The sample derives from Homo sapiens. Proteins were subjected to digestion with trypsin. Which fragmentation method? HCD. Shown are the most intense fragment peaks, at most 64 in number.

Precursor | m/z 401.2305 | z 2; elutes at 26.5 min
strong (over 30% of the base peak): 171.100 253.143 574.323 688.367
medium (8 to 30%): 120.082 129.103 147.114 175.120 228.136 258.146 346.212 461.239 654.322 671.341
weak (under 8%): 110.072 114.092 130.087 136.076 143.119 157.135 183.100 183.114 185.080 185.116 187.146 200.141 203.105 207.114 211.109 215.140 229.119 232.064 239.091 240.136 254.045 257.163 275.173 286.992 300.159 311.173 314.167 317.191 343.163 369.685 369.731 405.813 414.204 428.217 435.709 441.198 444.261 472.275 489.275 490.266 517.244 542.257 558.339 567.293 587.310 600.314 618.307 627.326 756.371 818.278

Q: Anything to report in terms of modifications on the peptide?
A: No, none to report.

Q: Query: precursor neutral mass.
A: It is 800.446 Da, since (m/z − 1.00728) × 2 gives that value.

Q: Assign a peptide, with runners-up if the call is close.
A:
- INLDAQK [almost certain, 99%]

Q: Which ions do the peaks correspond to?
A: y1-H2O 129.103, y1-NH3 130.087, y1 147.114, a2 200.141, b2-NH3 211.109, b2 228.136, y2-H2O 257.163, y2-NH3 258.146, y2 275.173, int. LDA 300.159, int. NLD 343.163, y3 346.212, int. NLDA 414.204, int. LDAQ 428.217, y4 461.239, y5 574.323, y6-NH3 671.341, y6 688.367